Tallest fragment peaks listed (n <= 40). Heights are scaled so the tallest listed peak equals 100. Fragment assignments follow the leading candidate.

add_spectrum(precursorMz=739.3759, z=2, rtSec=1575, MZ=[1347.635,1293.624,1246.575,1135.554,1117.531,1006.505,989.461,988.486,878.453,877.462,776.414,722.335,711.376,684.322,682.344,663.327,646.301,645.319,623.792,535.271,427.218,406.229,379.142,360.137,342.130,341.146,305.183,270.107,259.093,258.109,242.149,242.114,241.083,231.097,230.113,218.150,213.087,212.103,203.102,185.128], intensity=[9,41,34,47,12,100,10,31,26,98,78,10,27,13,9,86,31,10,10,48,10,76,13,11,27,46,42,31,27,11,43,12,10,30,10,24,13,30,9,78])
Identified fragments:
203.102 a(2)
213.087 b(2)-H2O
218.150 y(2)
230.113 internal QE-CO
231.097 b(2)
242.149 internal LQ
258.109 internal QE
305.183 y(3)
406.229 y(4)
535.271 y(5)
645.319 y(6)-H2O
646.301 y(6)-NH3
663.327 y(6)
684.322 b(6)-H2O
776.414 y(7)
877.462 y(8)
988.486 y(9)-H2O
1006.505 y(9)
1117.531 y(10)-NH3
Possible identities:
- ETLQETLQETSAK [firm]
Mods: none
Chemical formula: C61H104N16O26
Bonds covered: 9 of 12
Source protein: Kinesin motor domain-containing protein (LmxM_16_1460c_1, E8NHK6)
Protein positions: 676-688
Protein's organism: Leishmania mexicana
Neutral mass: 1476.737 Da
Specificity: one end was not made by the enzyme

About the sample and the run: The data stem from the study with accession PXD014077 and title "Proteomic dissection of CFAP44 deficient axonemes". This sample is of Leishmania mexicana MHOM/GT/2001/U1103 origin. The study asks how loss of the axonemal protein CFAP44 changes the protein composition of the Leishmania mexicana flagellar axoneme. Flagellar skeletons were purified from CFAP44 knockout promastigotes and the parental Cas9 T7 line and compared by label-free quantitative proteomics. Recorded for this sample: strain: MHOM/GT/2001/U1103 Cas9 T7; material: flagellar skeletons (axonemes) of promastigotes; genotype: parental (Cas9 T7); extract: detergent- and salt-insoluble flagellar skeleton fraction. Proteolysis was carried out with trypsin. Fragmentation by HCD; spectra measured on Q Exactive.